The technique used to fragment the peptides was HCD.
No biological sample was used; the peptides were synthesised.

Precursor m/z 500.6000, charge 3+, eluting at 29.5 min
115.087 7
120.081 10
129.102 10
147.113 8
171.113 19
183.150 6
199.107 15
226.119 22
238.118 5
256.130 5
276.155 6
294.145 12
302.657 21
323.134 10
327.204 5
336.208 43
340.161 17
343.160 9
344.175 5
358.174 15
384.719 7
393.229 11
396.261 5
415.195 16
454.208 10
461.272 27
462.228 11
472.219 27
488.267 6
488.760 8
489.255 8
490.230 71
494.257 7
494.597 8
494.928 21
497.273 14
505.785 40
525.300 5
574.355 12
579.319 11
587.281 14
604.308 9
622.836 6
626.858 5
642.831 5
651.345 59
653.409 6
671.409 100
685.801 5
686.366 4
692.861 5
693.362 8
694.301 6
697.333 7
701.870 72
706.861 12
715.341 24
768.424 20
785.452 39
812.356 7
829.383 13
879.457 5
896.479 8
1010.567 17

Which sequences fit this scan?
1. PTGSFPQNPLGKEK - 0.99

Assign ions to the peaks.
y1 at 147.113, y2 at 276.155, y4 at 461.272, y5 at 574.355, y6 at 671.409, y6^2 at 336.208, y7 at 785.452, y7^2 at 393.229, y9 at 1010.567, y9^2 at 505.785, y10^2 at 579.319, y11^2 at 622.836, y12^2 at 651.345, y13^2 at 701.870, b2 at 199.107, b3 at 256.130, b4 at 343.160, b5 at 490.230, b6 at 587.281, b7 at 715.341, b8 at 829.383, y1-18 at 129.102, y6-18^2 at 327.204, y7-17 at 768.424, y7-17^2 at 384.719, y8-17 at 896.479, y9-17^2 at 497.273, y12-17^2 at 642.831, y13-18^2 at 692.861, y13-17^2 at 693.362, b3-18 at 238.118, b5-18 at 472.219, b7-18 at 697.333, b8-17 at 812.356, b12-17^2 at 604.308, a2 at 171.113, precursor-18^3 at 494.597, precursor-17^3 at 494.928, internal PQ at 226.119, internal PQN at 340.161, internal PLGK at 396.261, internal PLGKE at 525.300, imm(F) at 120.081

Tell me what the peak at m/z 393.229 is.
At m/z 393.229: y7^2, corresponding to the last 7 residues (NPLGKEK), charge 2+.

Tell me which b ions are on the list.
b2, b3, b4, b5, b6, b7 and b8.

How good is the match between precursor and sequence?
Compared with the calculated m/z (500.5999), the error amounts to +0.1 ppm.

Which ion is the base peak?
The peak at m/z 671.409 is the ion y6, which here means the last 6 residues (PLGKEK), charge 1+.